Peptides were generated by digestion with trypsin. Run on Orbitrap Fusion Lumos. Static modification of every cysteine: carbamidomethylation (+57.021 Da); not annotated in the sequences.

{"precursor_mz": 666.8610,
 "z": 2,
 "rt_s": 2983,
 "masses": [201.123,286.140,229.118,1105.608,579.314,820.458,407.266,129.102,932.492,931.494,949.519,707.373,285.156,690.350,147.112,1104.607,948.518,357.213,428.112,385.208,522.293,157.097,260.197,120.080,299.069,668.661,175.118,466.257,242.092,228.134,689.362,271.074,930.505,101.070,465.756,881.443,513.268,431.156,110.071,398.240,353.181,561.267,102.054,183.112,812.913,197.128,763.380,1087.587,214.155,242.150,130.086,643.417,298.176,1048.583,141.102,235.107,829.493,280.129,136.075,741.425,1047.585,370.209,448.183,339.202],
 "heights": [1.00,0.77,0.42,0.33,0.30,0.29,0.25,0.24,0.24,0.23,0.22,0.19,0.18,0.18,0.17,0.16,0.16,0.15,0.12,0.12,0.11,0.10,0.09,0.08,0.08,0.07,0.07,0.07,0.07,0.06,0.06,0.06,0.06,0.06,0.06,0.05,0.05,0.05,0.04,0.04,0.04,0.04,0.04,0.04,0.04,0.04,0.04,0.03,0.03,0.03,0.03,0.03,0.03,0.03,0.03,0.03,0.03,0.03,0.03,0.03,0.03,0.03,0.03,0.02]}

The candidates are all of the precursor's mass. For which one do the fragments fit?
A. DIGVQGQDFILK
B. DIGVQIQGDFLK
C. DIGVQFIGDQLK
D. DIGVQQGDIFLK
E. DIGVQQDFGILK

B; DIGVQIQGDFLK. b and y ions matched: 10 for A, 14 for B, 10 for C, 11 for D and 10 for E.

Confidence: 99%
Explained peaks:
imm(Q) 101.070
imm(F) 120.080
y1-18 129.102
y1-17 130.086
y1 147.112
GV internal 157.097
a2 201.123
QI-28 internal 214.155
VQ internal 228.134
b2 229.118
QI internal 242.150
y2 260.197
GVQ internal 285.156
b3 286.140
a4 357.213
QIQ internal 370.209
b4 385.208
IGVQ internal 398.240
y3 407.266
QGDF internal 448.183
y8-18^2 465.756
b5 513.268
y4 522.293
y5 579.314
y6-18 689.362
y6-17 690.350
y6 707.373
y7 820.458
y8-18 930.505
y8-17 931.494
y8-17 13C 932.492
y8 948.518
y9 1047.585
y9 13C 1048.583
y10-17 1087.587
y10 1104.607